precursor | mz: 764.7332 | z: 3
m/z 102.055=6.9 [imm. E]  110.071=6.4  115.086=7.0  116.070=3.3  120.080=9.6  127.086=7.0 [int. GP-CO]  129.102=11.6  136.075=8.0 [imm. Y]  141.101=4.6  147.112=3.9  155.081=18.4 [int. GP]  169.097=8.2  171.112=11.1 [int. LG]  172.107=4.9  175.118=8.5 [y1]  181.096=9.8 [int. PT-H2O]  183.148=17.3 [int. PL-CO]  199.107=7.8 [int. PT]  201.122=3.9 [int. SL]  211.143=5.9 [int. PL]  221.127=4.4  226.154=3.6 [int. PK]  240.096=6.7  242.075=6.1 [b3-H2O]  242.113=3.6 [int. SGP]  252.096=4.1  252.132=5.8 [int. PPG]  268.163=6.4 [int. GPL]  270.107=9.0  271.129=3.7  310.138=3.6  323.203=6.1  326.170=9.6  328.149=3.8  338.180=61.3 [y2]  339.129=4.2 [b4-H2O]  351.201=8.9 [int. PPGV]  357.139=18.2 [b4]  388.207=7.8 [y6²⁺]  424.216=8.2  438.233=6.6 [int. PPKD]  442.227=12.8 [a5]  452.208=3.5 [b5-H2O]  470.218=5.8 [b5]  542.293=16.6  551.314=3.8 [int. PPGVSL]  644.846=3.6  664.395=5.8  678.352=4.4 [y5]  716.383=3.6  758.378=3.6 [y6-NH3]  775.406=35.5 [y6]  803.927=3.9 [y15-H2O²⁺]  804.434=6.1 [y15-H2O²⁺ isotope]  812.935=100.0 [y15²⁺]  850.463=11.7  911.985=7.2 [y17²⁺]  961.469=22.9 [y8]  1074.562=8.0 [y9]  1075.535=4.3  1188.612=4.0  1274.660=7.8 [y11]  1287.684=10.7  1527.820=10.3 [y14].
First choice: DSGPLPTPPGVSLLGEPPKDYR - 0.99
Mods: none; Mass error: -0.9 ppm; Bonds covered: 11 of 21; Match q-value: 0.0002; Protein match: Isoform 2 of Ribonucleoprotein PTB-binding 1 (RAVER1, Q8IY67-2); Location: 482-503; Measured neutral mass: 2291.178 Da

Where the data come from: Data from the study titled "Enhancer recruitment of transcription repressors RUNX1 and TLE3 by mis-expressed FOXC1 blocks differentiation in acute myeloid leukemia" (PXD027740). The biological material was derived from Homo sapiens. The sample: strain: Fujioka; material: cultured cells, crosslinked nuclear lysate; clinical group: acute myeloid leukemia; treatment: FOXC1 antibody pull-down; extract: RIME immunoprecipitate. Proteins were subjected to digestion with trypsin. Mass spectrometer Q Exactive, fragmentation HCD.